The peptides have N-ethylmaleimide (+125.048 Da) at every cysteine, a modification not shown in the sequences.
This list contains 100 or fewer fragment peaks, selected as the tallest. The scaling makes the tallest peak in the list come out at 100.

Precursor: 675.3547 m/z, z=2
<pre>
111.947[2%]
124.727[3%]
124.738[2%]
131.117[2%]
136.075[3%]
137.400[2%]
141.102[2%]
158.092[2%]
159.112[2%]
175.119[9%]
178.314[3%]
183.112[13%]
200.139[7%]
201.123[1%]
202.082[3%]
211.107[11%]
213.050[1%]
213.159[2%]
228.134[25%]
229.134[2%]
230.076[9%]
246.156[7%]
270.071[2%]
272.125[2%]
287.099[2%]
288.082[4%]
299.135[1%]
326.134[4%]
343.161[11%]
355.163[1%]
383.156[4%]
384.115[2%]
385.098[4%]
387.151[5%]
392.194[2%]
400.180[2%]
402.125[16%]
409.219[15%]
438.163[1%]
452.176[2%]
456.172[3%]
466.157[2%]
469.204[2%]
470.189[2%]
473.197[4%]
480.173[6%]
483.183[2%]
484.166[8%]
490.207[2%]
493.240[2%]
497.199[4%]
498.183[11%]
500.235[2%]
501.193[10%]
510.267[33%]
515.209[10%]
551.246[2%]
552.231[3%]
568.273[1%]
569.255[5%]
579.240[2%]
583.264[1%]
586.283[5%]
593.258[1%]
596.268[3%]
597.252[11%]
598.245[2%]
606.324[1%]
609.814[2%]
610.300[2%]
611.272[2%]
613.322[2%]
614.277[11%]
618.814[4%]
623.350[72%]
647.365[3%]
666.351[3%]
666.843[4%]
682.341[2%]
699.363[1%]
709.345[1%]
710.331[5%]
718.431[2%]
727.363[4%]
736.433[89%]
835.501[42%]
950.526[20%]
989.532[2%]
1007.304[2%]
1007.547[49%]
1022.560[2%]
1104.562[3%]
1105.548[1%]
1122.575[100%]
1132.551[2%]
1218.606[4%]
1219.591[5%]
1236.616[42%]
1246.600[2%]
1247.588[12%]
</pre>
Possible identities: {"INDGDVILTYAR": "high, 99%"}
Modifications: none
Mass error: -2.8 ppm
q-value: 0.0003
Order not fixed by the main ion series: none
Interpreted peaks: 175.119: y1+ +R, 246.156: y2+ +A, 409.219: y3+ +Y, 510.267: y4+ +T, 623.350: y5+ +L, 736.433: y6+ +I, 835.501: y7+ +V, 950.526: y8+ +D, 1007.547: y9+ +G, 1122.575: y10+ +D, 1236.616: y11+ +N, 618.814: y11++, 228.134: b2+ +IN, 343.161: b3+ +D, 400.180: b4+ +G, 515.209: b5+ +D, 614.277: b6+ +V, 727.363: b7+ +I, 1104.562: b10+ +LTY, 158.092: y1-NH3+, 392.194: y3-NH3+, 493.240: y4-NH3+, 606.324: y5-NH3+, 989.532: y9-H2O+, 1105.548: y10-NH3+, 1218.606: y11-H2O+, 1219.591: y11-NH3+, 609.814: y11-H2O++, 610.300: y11-NH3++, 211.107: b2-NH3+, 326.134: b3-NH3+, 383.156: b4-NH3+, 497.199: b5-H2O+, 498.183: b5-NH3+, 596.268: b6-H2O+, 597.252: b6-NH3+, 709.345: b7-H2O+, 710.331: b7-NH3+, 200.139: a2+, 586.283: a6+, 699.363: a7+, 666.351: precursor-H2O++, 666.843: precursor-NH3++, 202.082: internal-ND-CO, 213.159: internal-VI, 230.076: internal-ND, 272.125: internal-GDV, 287.099: internal-NDG, 288.082: internal-DGD, 387.151: internal-DGDV, 402.125: internal-NDGD, 136.075: Imm-Y

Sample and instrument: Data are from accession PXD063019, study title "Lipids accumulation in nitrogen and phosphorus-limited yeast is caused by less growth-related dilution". Species in the dataset: Yarrowia lipolytica and Rhodotorula toruloides. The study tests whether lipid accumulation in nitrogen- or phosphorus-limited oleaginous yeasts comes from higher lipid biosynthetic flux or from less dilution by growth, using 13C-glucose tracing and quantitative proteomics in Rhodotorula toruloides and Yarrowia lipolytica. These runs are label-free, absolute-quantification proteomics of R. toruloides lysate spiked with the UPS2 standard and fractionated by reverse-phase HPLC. Protease: trypsin. The peptide ions were fragmented by HCD.